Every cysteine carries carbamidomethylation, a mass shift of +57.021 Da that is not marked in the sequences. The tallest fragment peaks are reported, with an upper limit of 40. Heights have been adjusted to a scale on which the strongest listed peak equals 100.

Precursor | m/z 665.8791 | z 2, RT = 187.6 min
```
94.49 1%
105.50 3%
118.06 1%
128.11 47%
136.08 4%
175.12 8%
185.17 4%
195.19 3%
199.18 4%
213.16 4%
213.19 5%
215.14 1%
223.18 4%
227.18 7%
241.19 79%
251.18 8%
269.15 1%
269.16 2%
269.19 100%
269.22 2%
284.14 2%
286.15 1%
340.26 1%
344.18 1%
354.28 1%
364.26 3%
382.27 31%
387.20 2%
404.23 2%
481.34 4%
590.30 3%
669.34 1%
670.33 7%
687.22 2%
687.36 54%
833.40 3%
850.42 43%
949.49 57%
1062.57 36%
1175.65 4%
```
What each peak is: 128.11 is a1 | 136.08 is immonium Y | 175.12 is y1 | 185.17 is internal IV-CO | 199.18 is internal LI-CO | 213.16 is internal IV | 227.18 is internal LI | 241.19 is a2 | 251.18 is b2-H2O | 269.19 is b2 | 284.14 is internal PW | 286.15 is y2-NH3 | 344.18 is y5²⁺ | 354.28 is a3 | 364.26 is b3-H2O | 382.27 is b3 | 387.20 is y3-NH3 | 404.23 is y3 | 481.34 is b4 | 590.30 is y4 | 669.34 is y5-H2O | 670.33 is y5-NH3 | 687.36 is y5 | 833.40 is y6-NH3 | 850.42 is y6 | 949.49 is y7 | 1062.57 is y8
Call: [+42.0106]-LLIVYPWTQR
How sure: moderate
Close rivals: none close
Precursor neutral mass: 1329.744 Da

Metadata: Organism(s): Taeniopygia guttata. The study characterises the germline-restricted chromosome (GRC) of the zebra finch and tests whether GRC-linked gene paralogs are translated. Testes from seven males and ovaries from two females were analysed by gel-fractionated shotgun proteomics, searching for peptides specific to GRC-linked versus autosomal paralogs. Sample details: run type: fraction series; extract: RIPA buffer protein extract, SDS-PAGE in-gel tryptic digest. Digestion was done with trypsin. Spectra were recorded on Q Exactive using HCD fragmentation.